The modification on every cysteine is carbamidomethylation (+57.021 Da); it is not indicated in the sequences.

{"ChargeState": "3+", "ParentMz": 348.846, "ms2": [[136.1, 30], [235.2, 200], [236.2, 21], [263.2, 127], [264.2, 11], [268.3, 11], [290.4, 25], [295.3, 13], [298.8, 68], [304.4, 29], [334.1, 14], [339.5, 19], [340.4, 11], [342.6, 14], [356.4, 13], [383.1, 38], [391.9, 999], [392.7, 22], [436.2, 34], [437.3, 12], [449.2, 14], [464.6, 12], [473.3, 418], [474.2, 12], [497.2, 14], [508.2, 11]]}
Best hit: VYADVNAHR [0.99]
PTMs: none
Molecular formula: C45H69N15O14
Calculated monoisotopic mass: 1043.5148 Da
Explained intensity: 84%
Bonds covered: 3 of 8
Protein: non-specific serine/threonine protein kinase (CGI_10009680, K1PUX5)
Organism: Magallana gigas
Peak identities: 136.1 imm. Y, 235.2 a2, 263.2 b2, 298.8 y5²⁺, 391.9 y7²⁺, 473.3 y8²⁺

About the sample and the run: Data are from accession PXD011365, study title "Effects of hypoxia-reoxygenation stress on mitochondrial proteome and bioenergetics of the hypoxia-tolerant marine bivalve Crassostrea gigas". Organism of origin: Magallana gigas. Conditions of this sample: material: gill mitochondria; extract: phosphoprotein-enriched mitochondrial proteins. Protein digestion was performed with trypsin. Fragment m/z values are accurate only to about 0.5.